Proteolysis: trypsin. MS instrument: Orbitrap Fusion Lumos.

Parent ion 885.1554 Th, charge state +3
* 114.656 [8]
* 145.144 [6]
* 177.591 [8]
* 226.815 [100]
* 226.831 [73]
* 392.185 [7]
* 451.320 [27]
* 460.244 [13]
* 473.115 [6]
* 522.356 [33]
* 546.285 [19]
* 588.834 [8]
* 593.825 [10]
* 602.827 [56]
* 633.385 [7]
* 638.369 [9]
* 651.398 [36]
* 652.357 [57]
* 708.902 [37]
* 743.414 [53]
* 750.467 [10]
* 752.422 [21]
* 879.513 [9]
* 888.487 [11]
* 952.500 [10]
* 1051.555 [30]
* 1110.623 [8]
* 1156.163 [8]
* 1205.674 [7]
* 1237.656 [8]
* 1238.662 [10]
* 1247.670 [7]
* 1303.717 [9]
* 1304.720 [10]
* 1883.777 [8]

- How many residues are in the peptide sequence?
  It has 19 residues.

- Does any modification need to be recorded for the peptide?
  Yes. Mods: a TMTpro tag on the N-terminus and a TMTpro tag on K19.

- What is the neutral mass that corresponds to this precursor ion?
  The m/z less the proton mass (1.00728), all multiplied by 3, is 2652.444 Da.

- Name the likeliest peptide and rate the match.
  {"[TMTpro]-DRVEDATLVLSVGDEVEAK[TMTpro]": "confident, 99%"}

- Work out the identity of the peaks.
  y1	451.320
b5^2	460.244
y2	522.356
b7^2	546.285
b8-H2O^2	593.825
b8^2	602.827
y3-H2O	633.385
y3	651.398
b9^2	652.357
b10^2	708.902
b11-H2O^2	743.414
y4	750.467
b11^2	752.422
y5	879.513
b15^2	952.500
y7	1051.555
y9	1237.656
y9 M+1	1238.662
b9	1303.717
b9 M+1	1304.720

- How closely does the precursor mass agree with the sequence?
  Theoretical m/z = 885.1562, thus error = -0.9 ppm.

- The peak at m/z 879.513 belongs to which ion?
  The ion at m/z 879.513 is y5, corresponding to the last 5 residues (EVEAK), charge 1+.

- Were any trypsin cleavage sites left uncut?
  1 missed, following R2.